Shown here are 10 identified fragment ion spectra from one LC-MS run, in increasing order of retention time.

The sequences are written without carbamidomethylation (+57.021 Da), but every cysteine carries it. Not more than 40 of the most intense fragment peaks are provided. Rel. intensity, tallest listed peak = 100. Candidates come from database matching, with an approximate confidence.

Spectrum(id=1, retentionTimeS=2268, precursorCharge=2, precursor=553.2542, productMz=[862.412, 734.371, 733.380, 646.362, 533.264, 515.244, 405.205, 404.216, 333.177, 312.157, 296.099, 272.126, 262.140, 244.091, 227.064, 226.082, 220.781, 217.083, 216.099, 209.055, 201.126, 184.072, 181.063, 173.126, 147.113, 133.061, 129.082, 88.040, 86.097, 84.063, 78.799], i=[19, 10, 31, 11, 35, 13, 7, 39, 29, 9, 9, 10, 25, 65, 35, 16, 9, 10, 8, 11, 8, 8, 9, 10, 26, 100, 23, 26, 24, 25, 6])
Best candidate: DQESIEAADK (firm)
PTMs: none
Backbone bonds with an ion: 7 of 9
Protein match: Bifunctional purine biosynthesis protein PurH (purH, Q04N19)
Order not fixed by the main ion series: D1-Q2, S4-I5
Fragment assignments:
| m/z | ion |
|---|---|
| 86.10 | Imm-L/I |
| 88.04 | a1+ |
| 147.11 | y1+ |
| 201.13 | internal-SI |
| 216.10 | a2+ |
| 217.08 | internal-ES |
| 226.08 | b2-H2O+ |
| 227.06 | b2-NH3+ |
| 244.09 | b2+ |
| 262.14 | y2+ |
| 272.13 | internal-EAA |
| 333.18 | y3+ |
| 404.22 | y4+ |
| 515.24 | y5-H2O+ |
| 533.26 | y5+ |
| 733.38 | y7+ |
| 862.41 | y8+ |

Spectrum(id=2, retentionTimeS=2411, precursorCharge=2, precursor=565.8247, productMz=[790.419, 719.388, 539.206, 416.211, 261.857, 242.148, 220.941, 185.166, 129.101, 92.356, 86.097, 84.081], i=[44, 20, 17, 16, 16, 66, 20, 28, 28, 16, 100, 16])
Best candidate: GALVATDKVEK (good)
PTMs: none
Backbone bonds with an ion: 3 of 10
Protein match: Leucine--tRNA ligase (leuS, Q04MJ2)
Order not fixed by the main ion series: G1-L3, T6-K11
Fragment assignments:
| m/z | ion |
|---|---|
| 84.08 | Imm-K-NH3 |
| 86.10 | Imm-L/I |
| 129.10 | y1-H2O+ |
| 242.15 | b3+ |
| 416.21 | internal-ATDK |
| 719.39 | y6+ |
| 790.42 | y7+ |

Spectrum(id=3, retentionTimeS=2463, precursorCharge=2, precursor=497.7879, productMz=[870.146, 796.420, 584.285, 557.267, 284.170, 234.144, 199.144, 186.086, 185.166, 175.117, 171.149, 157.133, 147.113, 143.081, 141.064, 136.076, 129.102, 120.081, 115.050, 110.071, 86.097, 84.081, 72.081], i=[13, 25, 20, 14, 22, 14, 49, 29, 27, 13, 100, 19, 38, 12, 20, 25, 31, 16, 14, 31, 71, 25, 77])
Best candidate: VVLVNDAHK (firm)
PTMs: none
Backbone bonds with an ion: 4 of 8
Protein match: Acetoin dehydrogenase, E1 component, beta subunit (SP_1163, A0A0H2UQ21)
Order not fixed by the main ion series: L3-V4, N5-A7
Fragment assignments:
| m/z | ion |
|---|---|
| 72.08 | Imm-V |
| 84.08 | Imm-K-NH3 |
| 86.10 | Imm-L/I |
| 110.07 | Imm-H |
| 129.10 | y1-H2O+ |
| 147.11 | y1+ |
| 171.15 | a2+ |
| 199.14 | b2+ |
| 284.17 | y2+ |
| 584.29 | y5+ |
| 796.42 | y7+ |

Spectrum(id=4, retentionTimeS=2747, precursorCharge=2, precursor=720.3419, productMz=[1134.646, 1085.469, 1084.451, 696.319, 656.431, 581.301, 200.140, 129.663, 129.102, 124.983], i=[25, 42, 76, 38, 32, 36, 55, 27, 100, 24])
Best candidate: NLKGDTDDTAFSR (good)
PTMs: none
Backbone bonds with an ion: 3 of 12
Protein match: site-specific DNA-methyltransferase (adenine-specific) (SPD_0782, A0A0H2ZMF0)
Order not fixed by the main ion series: N1-K3, G4-D7, T9-R13
Fragment assignments:
| m/z | ion |
|---|---|
| 200.14 | a2+ |
| 581.30 | y5+ |
| 696.32 | y6+ |
| 1084.45 | y10+ |

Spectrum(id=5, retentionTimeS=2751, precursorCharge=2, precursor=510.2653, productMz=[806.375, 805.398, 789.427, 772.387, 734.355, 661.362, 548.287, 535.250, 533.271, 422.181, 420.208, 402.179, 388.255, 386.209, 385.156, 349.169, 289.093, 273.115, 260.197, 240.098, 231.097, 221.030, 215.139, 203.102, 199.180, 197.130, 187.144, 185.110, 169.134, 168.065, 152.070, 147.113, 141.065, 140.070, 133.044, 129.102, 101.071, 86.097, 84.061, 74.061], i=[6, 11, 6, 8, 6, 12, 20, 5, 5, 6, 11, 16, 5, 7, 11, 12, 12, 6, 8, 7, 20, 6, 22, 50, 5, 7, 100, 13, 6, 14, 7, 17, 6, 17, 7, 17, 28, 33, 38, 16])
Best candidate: TEQLCQLK (firm)
PTMs: only the fixed ones
Backbone bonds with an ion: 6 of 7
Protein match: Polysaccharide pyruvyl transferase domain-containing protein (SP_0355, A0A0H2UNJ0)
Order not fixed by the main ion series: T1-E2
Fragment assignments:
| m/z | ion |
|---|---|
| 74.06 | a1+ |
| 86.10 | Imm-L/I |
| 101.07 | Imm-Q |
| 129.10 | y1-H2O+ |
| 133.04 | Imm-C(cam) |
| 147.11 | y1+ |
| 203.10 | a2+ |
| 231.10 | b2+ |
| 260.20 | y2+ |
| 388.26 | y3+ |
| 402.18 | internal-QLC |
| 548.29 | y4+ |
| 661.36 | y5+ |
| 789.43 | y6+ |

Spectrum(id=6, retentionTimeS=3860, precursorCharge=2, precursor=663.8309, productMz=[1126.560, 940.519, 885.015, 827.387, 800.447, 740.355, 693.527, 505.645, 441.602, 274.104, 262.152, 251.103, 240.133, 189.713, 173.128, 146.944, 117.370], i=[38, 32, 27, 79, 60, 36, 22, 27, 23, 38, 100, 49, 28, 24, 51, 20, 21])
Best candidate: LSGELSSYLDSR (good)
PTMs: none
Backbone bonds with an ion: 3 of 11
Protein match: HPr kinase/phosphorylase (hprK, Q04JT7)
Order not fixed by the main ion series: L1-L5, S7-D10, S11-R12
Fragment assignments:
| m/z | ion |
|---|---|
| 173.13 | a2+ |
| 240.13 | b3-H2O+ |
| 251.10 | internal-SY |
| 262.15 | y2+ |
| 274.10 | internal-SGE |
| 740.36 | y6+ |
| 827.39 | y7+ |

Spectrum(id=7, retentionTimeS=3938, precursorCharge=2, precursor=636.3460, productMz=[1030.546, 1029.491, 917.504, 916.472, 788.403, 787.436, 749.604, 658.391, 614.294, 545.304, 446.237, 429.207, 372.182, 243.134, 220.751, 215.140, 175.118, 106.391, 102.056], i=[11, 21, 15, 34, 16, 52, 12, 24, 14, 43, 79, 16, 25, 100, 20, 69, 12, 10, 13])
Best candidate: IELEEIVPSSR (firm)
PTMs: none
Backbone bonds with an ion: 7 of 10
Protein match: ABC transporter, ATP-binding protein (SPD_2057, A0A0H2ZME2)
Order not fixed by the main ion series: I1-E2, P8-S10
Fragment assignments:
| m/z | ion |
|---|---|
| 102.06 | Imm-E |
| 175.12 | y1+ |
| 215.14 | a2+ |
| 243.13 | b2+ |
| 429.21 | y4-NH3+ |
| 446.24 | y4+ |
| 545.30 | y5+ |
| 614.29 | b5+ |
| 658.39 | y6+ |
| 787.44 | y7+ |
| 916.47 | y8+ |

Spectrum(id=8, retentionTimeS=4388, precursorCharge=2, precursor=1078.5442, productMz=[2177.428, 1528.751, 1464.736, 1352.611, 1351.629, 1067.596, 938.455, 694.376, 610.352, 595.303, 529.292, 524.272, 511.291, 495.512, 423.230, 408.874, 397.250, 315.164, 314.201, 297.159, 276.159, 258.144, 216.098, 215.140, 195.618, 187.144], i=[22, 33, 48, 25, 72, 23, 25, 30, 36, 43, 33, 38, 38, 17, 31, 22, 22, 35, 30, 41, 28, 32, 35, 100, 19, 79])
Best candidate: TLVNTVLSM(+15.99)DKEDVATFEK (good)
PTMs: oxidation on M9
Backbone bonds with an ion: 8 of 18
Protein match: PTS system mannose-specific EIIAB component (manL, A0A0H2ZLY8)
Order not fixed by the main ion series: T1-L2, V3-T5, V6-K11, E12-D13, E18-K19
Fragment assignments:
| m/z | ion |
|---|---|
| 187.14 | a2+ |
| 215.14 | b2+ |
| 216.10 | internal-NT |
| 258.14 | y2-H2O+ |
| 276.16 | y2+ |
| 423.23 | y3+ |
| 511.29 | b5-H2O+ |
| 524.27 | y4+ |
| 529.29 | b5+ |
| 595.30 | y5+ |
| 610.35 | b6-H2O+ |
| 694.38 | y6+ |
| 938.46 | y8+ |
| 1464.74 | y13-CH4SO+ |

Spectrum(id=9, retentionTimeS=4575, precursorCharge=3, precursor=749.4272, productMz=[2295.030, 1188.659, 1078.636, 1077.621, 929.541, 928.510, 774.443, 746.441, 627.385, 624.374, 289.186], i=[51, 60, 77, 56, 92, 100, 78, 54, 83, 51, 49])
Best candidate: KINSAIFPGIQGGPLEHVVAAK (good)
PTMs: none
Backbone bonds with an ion: 6 of 21
Protein match: Serine hydroxymethyltransferase (glyA, Q04KR0)
Order not fixed by the main ion series: K1-I6, P8-G9, I10-Q11, G12-E16, H17-V19, A20-K22
Fragment assignments:
| m/z | ion |
|---|---|
| 289.19 | y3+ |
| 624.37 | y6+ |
| 627.39 | b6+ |
| 774.44 | b7+ |
| 928.51 | b9+ |
| 1077.62 | y11+ |
| 1188.66 | y12-NH3+ |

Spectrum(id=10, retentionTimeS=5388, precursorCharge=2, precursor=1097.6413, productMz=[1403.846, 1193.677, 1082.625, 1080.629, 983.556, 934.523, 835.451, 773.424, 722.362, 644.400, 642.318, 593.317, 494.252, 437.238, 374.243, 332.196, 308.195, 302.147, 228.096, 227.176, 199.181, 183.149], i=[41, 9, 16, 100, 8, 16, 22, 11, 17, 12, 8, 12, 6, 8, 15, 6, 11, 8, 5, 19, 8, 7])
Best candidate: LIFATGSTPILPPIEGVEIVK (good)
PTMs: none
Backbone bonds with an ion: 5 of 20
Protein match: NADH oxidase (nox, A0A0H2UQZ4)
Order not fixed by the main ion series: A4-T8, P9-L11, P12-E15, G16-K21
Fragment assignments:
| m/z | ion |
|---|---|
| 199.18 | a2+ |
| 227.18 | b2+ |
| 308.20 | internal-LPP |
| 332.20 | internal-IFA |
| 374.24 | b3+ |
| 437.24 | internal-PPIE |
| 644.40 | y6+ |
| 773.42 | b8-H2O+ |
| 983.56 | b10-H2O+ |
| 1080.63 | y10+ |
| 1193.68 | b12-H2O+ |
| 1403.85 | y13+ |

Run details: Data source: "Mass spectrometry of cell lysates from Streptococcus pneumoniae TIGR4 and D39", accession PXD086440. The study's record names Streptococcus pneumoniae TIGR4 and Streptococcus pneumoniae D39. Protease for the digest: trypsin. MS used: Q Exactive HF.